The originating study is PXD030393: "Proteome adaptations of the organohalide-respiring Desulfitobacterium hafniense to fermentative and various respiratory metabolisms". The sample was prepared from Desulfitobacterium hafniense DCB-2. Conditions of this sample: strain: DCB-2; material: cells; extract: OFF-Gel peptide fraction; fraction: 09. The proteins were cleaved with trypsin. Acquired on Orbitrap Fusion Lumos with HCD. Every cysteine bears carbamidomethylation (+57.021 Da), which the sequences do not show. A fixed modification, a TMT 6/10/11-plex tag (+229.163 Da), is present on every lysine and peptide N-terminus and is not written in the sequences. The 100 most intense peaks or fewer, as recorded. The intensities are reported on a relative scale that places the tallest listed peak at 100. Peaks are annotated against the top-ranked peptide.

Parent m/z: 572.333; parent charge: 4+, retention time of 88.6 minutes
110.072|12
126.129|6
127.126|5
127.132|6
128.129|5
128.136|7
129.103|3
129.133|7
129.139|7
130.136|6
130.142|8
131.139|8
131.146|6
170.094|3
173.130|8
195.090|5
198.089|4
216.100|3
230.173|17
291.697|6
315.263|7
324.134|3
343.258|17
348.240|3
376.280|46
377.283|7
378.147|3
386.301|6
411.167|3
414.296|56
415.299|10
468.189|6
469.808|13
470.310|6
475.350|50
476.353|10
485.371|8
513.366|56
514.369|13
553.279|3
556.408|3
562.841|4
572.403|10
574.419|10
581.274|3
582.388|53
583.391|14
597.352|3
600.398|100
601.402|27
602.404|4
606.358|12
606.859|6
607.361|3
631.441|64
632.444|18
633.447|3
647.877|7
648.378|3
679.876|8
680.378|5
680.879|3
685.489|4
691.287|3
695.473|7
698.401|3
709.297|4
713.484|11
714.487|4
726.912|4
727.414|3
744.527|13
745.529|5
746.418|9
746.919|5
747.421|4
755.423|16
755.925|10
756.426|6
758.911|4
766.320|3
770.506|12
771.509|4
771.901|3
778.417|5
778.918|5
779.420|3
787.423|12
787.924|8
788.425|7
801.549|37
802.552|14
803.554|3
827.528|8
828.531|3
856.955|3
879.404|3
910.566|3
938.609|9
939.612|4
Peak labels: 600.398 b4; 631.441 y4; 513.366 b3; 414.296 b2; 582.388 b4-H2O; 475.350 y2; 376.280 y1; 801.549 y6; 601.402 b4 isotope; 632.444 y4 isotope; 230.173 whole tag; 343.258 b1; 755.423 y14-CH4SO++; 583.391 b4-H2O isotope; 802.552 y6 isotope; 744.527 y5; 469.808 y7++; 514.369 b3 isotope; 110.072 imm. H; 606.358 y10++; 770.506 b6; 787.423 y14++; 713.484 b5; 574.419 y3; 572.403 a4; 415.299 b2 isotope; 755.925 y14-CH4SO++ isotope; 476.353 y2 isotope; 938.609 y7; 827.528 b7; 679.876 y11++; 485.371 a3; 131.139 reporter; 130.142 reporter; 787.924 y14++ isotope; 129.139 reporter; 128.136 reporter; 129.133 reporter; 647.877 y11-CH4SO++; 695.473 b5-H2O; 315.263 a1; 377.283 y1 isotope; 788.425 y14++ 2nd isotope; 606.859 y10++ isotope; 127.132 reporter; 130.136 reporter; 470.310 y7++ isotope; 756.426 y14-CH4SO++ 2nd isotope; 131.146 reporter; 126.129 reporter; 386.301 a2; 127.126 reporter; 778.417 y14-H2O++; 195.090 internal HG; 745.529 y5 isotope; 680.378 y11++ isotope; 128.129 reporter; 778.918 y14-H2O++ isotope; 685.489 a5; 602.404 b4 2nd isotope; 726.912 y13-CH4SO++; 771.509 b6 isotope; 939.612 y7 isotope; 562.841 y9++; 758.911 y13++; 198.089 internal GGT-H2O; 714.487 b5 isotope; 648.378 y11-CH4SO++ isotope; 633.447 y4 2nd isotope; 680.879 y11++ 2nd isotope; 803.554 y6 2nd isotope; 828.531 b7 isotope; 779.420 y14-H2O++ 2nd isotope; 324.134 internal GEH; 216.100 internal GGT; 727.414 y13-CH4SO++ isotope; 607.361 y10++ 2nd isotope; 856.955 b16++; 411.167 internal SGEH; 910.566 b8-H2O; 597.352 y10-H2O++; 771.901 b14++; 556.408 y3-H2O
ID: LAVSLGGTM[Oxidation]SGEHGIGVVK (confident)
Modified residues: oxidation on M9; Chemical formula: C94[13C]8H174N24[15N]2O30S; Monoisotopic mass: 2285.2819 Da; Explained intensity: 94%; Backbone bonds with an ion: 17 of 18; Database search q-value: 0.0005; Taxon: Desulfitobacterium hafniense; Observed mass: 2285.303 Da